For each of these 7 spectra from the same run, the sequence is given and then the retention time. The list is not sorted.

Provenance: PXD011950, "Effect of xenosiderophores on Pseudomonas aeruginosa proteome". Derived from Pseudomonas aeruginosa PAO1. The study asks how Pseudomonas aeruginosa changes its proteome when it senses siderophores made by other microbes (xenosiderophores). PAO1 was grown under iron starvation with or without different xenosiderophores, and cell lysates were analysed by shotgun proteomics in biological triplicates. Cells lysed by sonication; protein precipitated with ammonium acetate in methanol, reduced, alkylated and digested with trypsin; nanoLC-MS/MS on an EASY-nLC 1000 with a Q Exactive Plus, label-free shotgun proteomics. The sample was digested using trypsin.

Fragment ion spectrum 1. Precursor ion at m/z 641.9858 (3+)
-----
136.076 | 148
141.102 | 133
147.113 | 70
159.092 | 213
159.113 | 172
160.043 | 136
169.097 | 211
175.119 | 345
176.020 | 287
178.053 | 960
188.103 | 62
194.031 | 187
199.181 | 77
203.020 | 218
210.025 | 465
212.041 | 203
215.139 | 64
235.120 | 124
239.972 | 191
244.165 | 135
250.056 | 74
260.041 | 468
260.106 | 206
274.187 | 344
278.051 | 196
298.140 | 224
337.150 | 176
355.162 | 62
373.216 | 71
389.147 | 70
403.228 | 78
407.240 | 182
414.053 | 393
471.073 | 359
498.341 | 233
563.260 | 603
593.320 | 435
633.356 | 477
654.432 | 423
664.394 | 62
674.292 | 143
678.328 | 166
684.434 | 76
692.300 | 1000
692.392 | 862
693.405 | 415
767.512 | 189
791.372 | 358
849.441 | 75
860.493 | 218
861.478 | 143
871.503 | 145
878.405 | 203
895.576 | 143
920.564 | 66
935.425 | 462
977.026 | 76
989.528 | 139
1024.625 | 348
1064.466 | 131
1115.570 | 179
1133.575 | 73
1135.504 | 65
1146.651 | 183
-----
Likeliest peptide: GVIHWVPAEGSVEC[+57.0215]EVR
P(correct): 0.99
Next best: n/a
Annotation:
692.30,y5
692.39,b6
563.26,y4
935.43,y8
593.32,b5
791.37,y6
175.12,y1
274.19,y2
298.14,int PAE
159.09,immonium W
878.41,y7
407.24,b4
1115.57,b11-18
674.29,y5-18
989.53,b9
1064.47,y9
403.23,y3
1133.58,b11
1135.50,y10
664.39,a6
355.16,int PAEG
Another precursor seems to contribute: MQEQLGVPLLR/2 at m/z 642.36, with b2 260.11, b3 389.15, y4 498.34, y6 654.43, y7 767.51, y8 895.58
RT (min): 100.7

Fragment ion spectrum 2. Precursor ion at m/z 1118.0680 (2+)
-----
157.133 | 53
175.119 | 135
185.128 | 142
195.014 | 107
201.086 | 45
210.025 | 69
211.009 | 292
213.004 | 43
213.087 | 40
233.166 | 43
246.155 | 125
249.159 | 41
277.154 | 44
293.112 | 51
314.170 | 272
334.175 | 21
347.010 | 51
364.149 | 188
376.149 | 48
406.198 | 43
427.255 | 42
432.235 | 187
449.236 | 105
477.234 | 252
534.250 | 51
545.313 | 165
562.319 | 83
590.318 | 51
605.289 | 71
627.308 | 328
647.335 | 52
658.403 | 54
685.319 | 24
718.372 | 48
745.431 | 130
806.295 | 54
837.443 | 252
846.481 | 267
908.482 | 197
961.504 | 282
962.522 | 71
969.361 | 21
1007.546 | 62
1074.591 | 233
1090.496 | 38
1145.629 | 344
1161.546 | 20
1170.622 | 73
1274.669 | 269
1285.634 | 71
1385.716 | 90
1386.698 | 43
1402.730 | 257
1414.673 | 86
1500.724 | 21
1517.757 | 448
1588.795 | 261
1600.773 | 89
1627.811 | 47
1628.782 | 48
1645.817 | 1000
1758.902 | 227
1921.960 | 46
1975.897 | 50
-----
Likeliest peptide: IAEYLGADQEALDTSLLWAR
P(correct): 0.99
Next best: n/a
Annotation:
1645.82,y15
1517.76,y13
1145.63,y10
961.50,y8
314.17,b3
1274.67,y11
846.48,y7
1588.80,y14
1402.73,y12
477.23,b4
1074.59,y9
1758.90,y16
364.15,int AEY
432.24,y3
545.31,y4
185.13,b2
175.12,y1
745.43,y6
246.16,y2
449.24,a4
562.32,a5
658.40,y5
157.13,a2
647.34,b6
293.11,int EY
590.32,b5
718.37,b7
1628.78,y15-17
1627.81,y15-18
1921.96,y17
201.09,int AE
277.15,int YL
406.20,int EYL
249.16,int YL-28
1090.50,b10
334.18,int YLG
1500.72,y13-17
1161.55,b11
Another precursor seems to contribute: LFPDYWEDYVAPIPPEER/2 at m/z 1118.53, with y5 627.31, y7 837.44, y8 908.48, y9 1007.55, y11 1285.63, y12 1414.67, y16 1975.90
RT (min): 123.2

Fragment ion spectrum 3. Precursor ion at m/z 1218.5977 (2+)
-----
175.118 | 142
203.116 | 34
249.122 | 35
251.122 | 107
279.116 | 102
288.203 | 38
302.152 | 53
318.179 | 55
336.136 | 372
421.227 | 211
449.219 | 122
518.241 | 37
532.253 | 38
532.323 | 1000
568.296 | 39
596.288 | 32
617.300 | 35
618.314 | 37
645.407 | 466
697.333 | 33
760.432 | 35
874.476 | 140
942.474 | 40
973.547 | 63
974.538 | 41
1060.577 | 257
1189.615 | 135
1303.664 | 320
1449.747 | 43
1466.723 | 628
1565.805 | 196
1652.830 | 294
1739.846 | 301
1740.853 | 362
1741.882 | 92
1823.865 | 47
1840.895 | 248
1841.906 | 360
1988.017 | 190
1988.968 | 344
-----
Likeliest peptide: FMGLFTSSVYNESVNDIPFIR
P(correct): 0.99
Next best: n/a
Annotation:
532.32,y4
1466.72,y12
645.41,y5
336.14,b3
1740.85,y15+i
1841.91,y16+i
1303.66,y11
1739.85,y15
1652.83,y14
1060.58,y9
1840.90,y16
421.23,a4
1565.81,y13
175.12,y1
874.48,y7
1189.62,y10
449.22,b4
251.12,a2
279.12,b2
973.55,y8
318.18,int GLF
302.15,int MGL
1823.87,y16-17
568.30,a5
288.20,y2
760.43,y6
249.12,int FT
697.33,b6
596.29,b5
RT (min): 129.0

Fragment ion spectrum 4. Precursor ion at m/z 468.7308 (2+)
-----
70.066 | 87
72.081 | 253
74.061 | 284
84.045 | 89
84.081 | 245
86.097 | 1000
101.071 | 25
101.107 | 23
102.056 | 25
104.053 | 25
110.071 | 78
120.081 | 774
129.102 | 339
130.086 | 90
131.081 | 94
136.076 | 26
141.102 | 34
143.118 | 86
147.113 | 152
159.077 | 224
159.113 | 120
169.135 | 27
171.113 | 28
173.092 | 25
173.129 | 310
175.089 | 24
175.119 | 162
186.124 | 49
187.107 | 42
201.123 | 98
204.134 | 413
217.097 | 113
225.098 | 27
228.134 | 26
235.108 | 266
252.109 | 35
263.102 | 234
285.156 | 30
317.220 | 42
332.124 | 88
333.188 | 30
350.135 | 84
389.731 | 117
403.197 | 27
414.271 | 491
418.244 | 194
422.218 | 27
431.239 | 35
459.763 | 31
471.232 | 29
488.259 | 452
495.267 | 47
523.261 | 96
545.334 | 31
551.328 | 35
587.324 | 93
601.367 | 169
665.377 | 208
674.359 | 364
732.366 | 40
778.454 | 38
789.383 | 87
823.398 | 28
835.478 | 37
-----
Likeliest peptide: FDSVGQQR
P(correct): 0.99
Next best: n/a
Annotation:
120.08,immonium F
488.26,y4
674.36,y6
235.11,a2
72.08,immonium V
263.10,b2
175.12,y1
587.32,y5
84.05,immonium Q-17
332.12,b3-18
789.38,y7
350.14,b3
431.24,y3
285.16,int VGQ
471.23,y4-17
101.07,immonium Q
Another precursor seems to contribute: TGINHPLGK/2 at m/z 468.77, with y1 147.11, b2 159.08, y2 204.13, y3 317.22, y4 414.27, b5 523.26, y5 551.33, y6 665.38, y7 778.45, y8 835.48
RT (min): 35.2

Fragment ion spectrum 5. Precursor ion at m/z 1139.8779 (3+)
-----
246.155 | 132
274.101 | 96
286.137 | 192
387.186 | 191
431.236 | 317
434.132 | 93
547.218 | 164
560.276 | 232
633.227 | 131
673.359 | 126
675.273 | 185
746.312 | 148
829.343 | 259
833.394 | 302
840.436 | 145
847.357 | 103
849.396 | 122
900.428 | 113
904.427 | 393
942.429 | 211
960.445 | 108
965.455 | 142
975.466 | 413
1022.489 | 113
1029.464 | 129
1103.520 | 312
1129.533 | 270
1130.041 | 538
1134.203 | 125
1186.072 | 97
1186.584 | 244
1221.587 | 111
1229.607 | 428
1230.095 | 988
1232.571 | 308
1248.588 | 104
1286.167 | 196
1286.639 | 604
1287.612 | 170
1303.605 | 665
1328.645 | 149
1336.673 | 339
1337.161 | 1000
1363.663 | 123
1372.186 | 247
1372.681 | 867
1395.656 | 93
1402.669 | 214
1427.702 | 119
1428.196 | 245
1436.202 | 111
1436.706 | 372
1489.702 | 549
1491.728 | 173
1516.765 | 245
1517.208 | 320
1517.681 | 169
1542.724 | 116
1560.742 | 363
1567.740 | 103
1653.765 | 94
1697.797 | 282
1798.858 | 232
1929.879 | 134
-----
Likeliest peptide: IGDTC[+57.0215]QATLSISQLMTHASVAEQAAC[+57.0215]IEGQAR
P(correct): 0.99
Next best: n/a
Annotation:
1303.61,y12
1489.70,y14
1130.04,y21(2+)+i
1229.61,y23(2+)
975.47,y9
904.43,y8
1560.74,y15
1336.67,y25(2+)
431.24,y4
1103.52,y10
1232.57,y11
833.39,y7
1697.80,y16
1129.53,y21(2+)
829.34,b8-18
1372.19,y26(2+)
1428.20,y27-17(2+)+i
1186.58,y22(2+)+i
560.28,y5
1798.86,y17
1402.67,y13
942.43,b9-18
286.14,b3
387.19,b4
675.27,b6
547.22,b5
746.31,b7
965.46,y18(2+)
1929.88,y18
246.16,y2
1029.46,b10-18
673.36,y6
1134.20,precursor-17(3+)
1363.66,y26-17(2+)
849.40,y16(2+)
1427.70,y27-17(2+)
1542.72,y15-18
1436.20,y27(2+)
960.45,b9
1248.59,b24-18(2+)
847.36,b8
1186.07,y22(2+)
274.10,int GDT
434.13,int GDTC[+57.0215]
RT (min): 120.5

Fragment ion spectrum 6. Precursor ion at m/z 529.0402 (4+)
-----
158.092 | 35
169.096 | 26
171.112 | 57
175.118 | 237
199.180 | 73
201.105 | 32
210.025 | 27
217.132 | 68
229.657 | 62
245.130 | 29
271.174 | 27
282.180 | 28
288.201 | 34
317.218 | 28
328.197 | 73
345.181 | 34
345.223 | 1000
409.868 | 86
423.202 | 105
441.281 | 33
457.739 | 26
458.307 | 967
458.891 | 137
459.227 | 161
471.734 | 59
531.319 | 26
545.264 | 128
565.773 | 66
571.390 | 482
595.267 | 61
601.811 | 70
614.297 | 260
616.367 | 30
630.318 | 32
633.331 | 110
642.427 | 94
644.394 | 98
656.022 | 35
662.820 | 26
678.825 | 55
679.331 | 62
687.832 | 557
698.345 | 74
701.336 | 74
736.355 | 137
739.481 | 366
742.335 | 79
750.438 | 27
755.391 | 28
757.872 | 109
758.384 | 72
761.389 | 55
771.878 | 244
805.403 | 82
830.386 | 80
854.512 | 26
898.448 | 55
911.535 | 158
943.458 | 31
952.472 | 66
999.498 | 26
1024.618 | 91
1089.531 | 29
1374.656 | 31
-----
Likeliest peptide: FPMTHGAPLHLGDPALIGIR
P(correct): 0.99
Next best: n/a
Annotation:
345.22,y3
458.31,y4
687.83,b13(2+)
571.39,y5
739.48,y7
771.88,b15(2+)
175.12,y1
459.23,b13(3+)+i
911.54,y9
458.89,b13(3+)
736.36,b14(2+)
545.26,b10(2+)
633.33,int PLHLGD
642.43,y6
1024.62,y10
742.34,b7
328.20,y3-17
601.81,b11(2+)
217.13,a2
952.47,b9
679.33,b13-18(2+)+i
229.66,y4(2+)
595.27,int PMTHGA
171.11,int LG
678.83,b13-18(2+)
656.02,y19(3+)
158.09,y1-17
288.20,y2
441.28,y4-17
630.32,b12(2+)
1374.66,b13
245.13,b2
1089.53,b10
282.18,int APL
750.44,y15(2+)
271.17,y2-17
169.10,int AP
854.51,y8
RT (min): 126.4

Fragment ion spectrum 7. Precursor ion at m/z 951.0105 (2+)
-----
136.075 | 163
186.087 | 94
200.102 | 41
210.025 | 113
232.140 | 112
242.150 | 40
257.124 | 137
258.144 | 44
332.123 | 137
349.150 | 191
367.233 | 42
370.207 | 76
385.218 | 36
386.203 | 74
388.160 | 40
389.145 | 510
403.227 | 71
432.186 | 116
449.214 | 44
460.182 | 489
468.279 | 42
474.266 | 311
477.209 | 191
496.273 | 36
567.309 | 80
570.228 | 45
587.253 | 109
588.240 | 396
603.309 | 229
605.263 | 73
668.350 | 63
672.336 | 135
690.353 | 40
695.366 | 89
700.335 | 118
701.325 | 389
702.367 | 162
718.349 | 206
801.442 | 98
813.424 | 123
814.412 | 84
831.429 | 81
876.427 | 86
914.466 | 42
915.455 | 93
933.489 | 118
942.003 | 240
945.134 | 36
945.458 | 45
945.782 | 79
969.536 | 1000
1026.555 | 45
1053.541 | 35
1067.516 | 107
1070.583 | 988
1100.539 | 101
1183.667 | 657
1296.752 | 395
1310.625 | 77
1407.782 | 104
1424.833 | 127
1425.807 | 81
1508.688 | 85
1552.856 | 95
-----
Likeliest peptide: QGYGAQLITPAVVEAQQK
P(correct): 0.99
Next best: n/a
Annotation:
969.54,y9
1070.58,y10
1183.67,y11
389.15,b4-17
460.18,b5-17
588.24,b6-17
1296.75,y12
701.33,b7-17
474.27,y4
942.00,precursor-18(2+)
603.31,y5
718.35,b7
477.21,b5
349.15,b3
136.08,immonium Y
257.12,int QQ
332.12,b3-17
813.42,b8-18
700.34,b7-18
587.25,b6-18
1407.78,y13-17
801.44,y7
1552.86,y15
186.09,b2
915.46,b9-17
814.41,b8-17
831.43,b8
567.31,int PAVVEA
370.21,int GAQL
386.20,y3-17
605.26,b6
403.23,y3
258.14,y2-17
449.21,a5
367.23,int PAVV
914.47,b9-18
200.10,int AQ
690.35,a7
388.16,b4-18
242.15,int QL
385.22,y3-18
496.27,int PAVVE
RT (min): 97.2